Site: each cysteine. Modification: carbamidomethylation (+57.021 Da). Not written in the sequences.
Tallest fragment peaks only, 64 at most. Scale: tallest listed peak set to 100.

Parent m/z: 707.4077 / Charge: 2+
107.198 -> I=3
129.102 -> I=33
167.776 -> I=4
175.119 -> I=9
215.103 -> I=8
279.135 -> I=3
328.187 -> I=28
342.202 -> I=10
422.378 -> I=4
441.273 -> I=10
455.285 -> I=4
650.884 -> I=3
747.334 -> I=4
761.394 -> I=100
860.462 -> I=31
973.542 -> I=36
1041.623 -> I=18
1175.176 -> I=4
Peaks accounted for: y(1) +R 175.119, y(7) 761.394, y(8) +V 860.462, y(9) +L 973.542, b(2) +VD 215.103, b(3) +L 328.187, b(4) +L 441.273, internal-DLL 342.202, internal-DLLL 455.285
Best match: VDLLLVPGVAFDR, almost certain
Formula: C66H108N16O18
Theoretical neutral mass: 1412.8028 Da
Cleavages seen: 6 of 12
Source protein: Putative 5-formyltetrahydrofolate cyclo-ligase (NVIE_0889, A0A060HEJ4)
Protein's organism: Nitrososphaera viennensis
Precursor neutral mass: 1412.801 Da

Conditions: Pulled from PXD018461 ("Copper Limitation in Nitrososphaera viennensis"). Biological source: Nitrososphaera viennensis EN76. The sample: strain: EN76; material: cells; treatment: copper limitation (TETA chelator); time: 13 days; extract: TRIzol protein extract. Digest: trypsin. Mass spectrometer used: Q Exactive Plus. Where isotope peaks gave a fragment's charge, it was converted to its singly charged m/z.